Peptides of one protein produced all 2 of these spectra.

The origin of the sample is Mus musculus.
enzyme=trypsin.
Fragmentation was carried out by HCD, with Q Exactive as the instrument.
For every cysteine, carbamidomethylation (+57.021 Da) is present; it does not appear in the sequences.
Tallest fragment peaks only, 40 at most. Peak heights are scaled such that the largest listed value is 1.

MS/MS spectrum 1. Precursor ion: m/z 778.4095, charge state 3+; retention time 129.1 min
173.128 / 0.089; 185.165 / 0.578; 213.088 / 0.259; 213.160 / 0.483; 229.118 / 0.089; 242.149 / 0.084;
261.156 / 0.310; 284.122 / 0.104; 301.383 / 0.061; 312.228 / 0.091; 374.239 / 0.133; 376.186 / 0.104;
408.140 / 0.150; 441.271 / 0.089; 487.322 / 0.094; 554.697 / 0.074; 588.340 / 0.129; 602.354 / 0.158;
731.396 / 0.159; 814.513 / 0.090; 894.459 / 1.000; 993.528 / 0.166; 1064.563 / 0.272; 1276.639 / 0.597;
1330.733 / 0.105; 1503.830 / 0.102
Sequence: IVVEFLQNNPDAVYEDLINK
ID confidence: 0.99
Fragment assignments:
* 261.156 = y2
* 374.239 = y3
* 487.322 = y4
* 602.354 = y5
* 731.396 = y6
* 894.459 = y7
* 993.528 = y8
* 1064.563 = y9
* 1276.639 = y11
* 213.160 = b2
* 312.228 = b3
* 441.271 = b4
* 588.340 = b5
* 185.165 = a2
* 213.088 = int PD
* 229.118 = int VE
* 242.149 = int LQ
* 284.122 = int PDA
* 376.186 = int VEF
* 408.140 = int YED

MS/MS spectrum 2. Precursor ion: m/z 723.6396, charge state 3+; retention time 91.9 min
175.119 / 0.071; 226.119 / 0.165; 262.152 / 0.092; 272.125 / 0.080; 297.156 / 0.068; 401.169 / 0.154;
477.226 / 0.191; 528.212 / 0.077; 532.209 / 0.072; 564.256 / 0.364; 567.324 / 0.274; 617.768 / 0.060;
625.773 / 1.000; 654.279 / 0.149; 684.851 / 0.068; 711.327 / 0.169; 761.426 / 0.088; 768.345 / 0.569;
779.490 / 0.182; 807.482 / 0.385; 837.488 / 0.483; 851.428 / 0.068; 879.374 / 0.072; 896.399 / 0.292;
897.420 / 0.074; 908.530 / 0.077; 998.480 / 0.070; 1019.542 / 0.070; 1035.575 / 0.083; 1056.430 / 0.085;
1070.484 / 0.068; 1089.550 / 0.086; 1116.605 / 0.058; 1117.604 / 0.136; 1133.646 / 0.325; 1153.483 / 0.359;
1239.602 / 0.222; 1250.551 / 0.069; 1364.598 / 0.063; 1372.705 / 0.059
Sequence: GDVEMLCGGPPCQGFSGMNR
ID confidence: 0.99
Fragment assignments:
* 175.119 = y1
* 477.226 = y4
* 564.256 = y5
* 711.327 = y6
* 768.345 = y7
* 896.399 = y8
* 1056.430 = y9
* 1153.483 = y10
* 1250.551 = y11
* 625.773 = y11 2+
* 654.279 = y12 2+
* 1364.598 = y13
* 272.125 = b3
* 401.169 = b4
* 532.209 = b5
* 879.374 = y8-NH3

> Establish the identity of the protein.
DNA (cytosine-5)-methyltransferase 1 (Dnmt1, P13864).